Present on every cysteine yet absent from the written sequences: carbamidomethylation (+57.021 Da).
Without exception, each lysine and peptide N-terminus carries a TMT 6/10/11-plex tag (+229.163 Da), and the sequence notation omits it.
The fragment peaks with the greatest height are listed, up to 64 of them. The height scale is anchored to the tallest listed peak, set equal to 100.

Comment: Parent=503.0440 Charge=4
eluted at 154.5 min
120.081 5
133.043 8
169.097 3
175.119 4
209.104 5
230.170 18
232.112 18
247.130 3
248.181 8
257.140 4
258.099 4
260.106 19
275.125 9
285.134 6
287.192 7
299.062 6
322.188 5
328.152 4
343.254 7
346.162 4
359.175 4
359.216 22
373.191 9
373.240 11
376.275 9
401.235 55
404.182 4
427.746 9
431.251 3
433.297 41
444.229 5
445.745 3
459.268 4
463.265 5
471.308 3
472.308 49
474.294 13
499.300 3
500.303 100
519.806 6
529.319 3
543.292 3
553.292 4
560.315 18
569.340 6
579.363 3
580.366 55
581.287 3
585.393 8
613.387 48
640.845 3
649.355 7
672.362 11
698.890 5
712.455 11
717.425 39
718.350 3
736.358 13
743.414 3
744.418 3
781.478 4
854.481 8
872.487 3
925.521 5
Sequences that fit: {"GNVLVCVLAHHFGK": "very high, 99%"}
Modifications: only the fixed ones
Theoretical neutral mass: 2008.1446 Da
Precursor mass error: +1.1 ppm
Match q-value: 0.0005
Source protein: Hemoglobin subunit beta (HBB, P68871)
Organism: Homo sapiens
Observed mass: 2008.147 Da
Peptide ends: one end was not made by the enzyme
Order not fixed by the main ion series: none
Fragment assignments: 376.275 -> y1 +K, 433.297 -> y2 +G, 580.366 -> y3 +F, 717.425 -> y4 +H, 359.216 -> y4++, 854.481 -> y5 +H, 427.746 -> y5++, 925.521 -> y6 +A, 463.265 -> y6++, 519.806 -> y7++ +L, 569.340 -> y8++ +V, 649.355 -> y9++ +C, 698.890 -> y10++ +V, 287.192 -> b1 +G, 401.235 -> b2 +N, 500.303 -> b3 +V, 613.387 -> b4 +L, 712.455 -> b5 +V, 872.487 -> b6 +C, 640.845 -> y9-NH3++, 373.240 -> a2, 472.308 -> a3, 585.393 -> a4, 209.104 -> int. AH, 232.112 -> int. VC-CO, 247.130 -> int. HH-CO, 257.140 -> int. HF-CO, 260.106 -> int. VC, 275.125 -> int. HH, 285.134 -> int. HF, 322.188 -> int. LAH, 346.162 -> int. AHH, 359.175 -> int. VCV, 373.191 -> int. LVC, 444.229 -> int. CVLA, 120.081 -> Imm-F, 133.043 -> Imm-C(cam), 230.170 -> cleaved tag

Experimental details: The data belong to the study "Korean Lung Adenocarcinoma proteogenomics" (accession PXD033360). The sample material stems from Homo sapiens. Sample conditions: material: lung tissue; clinical group: never-smoker lung adenocarcinoma without EGFR or ALK alteration; extract: tryptic peptides, high-pH reversed-phase fraction, global proteome; fraction: 9. Digestion was done with trypsin. The fragmentation method was HCD, and the measurements were made on Q Exactive.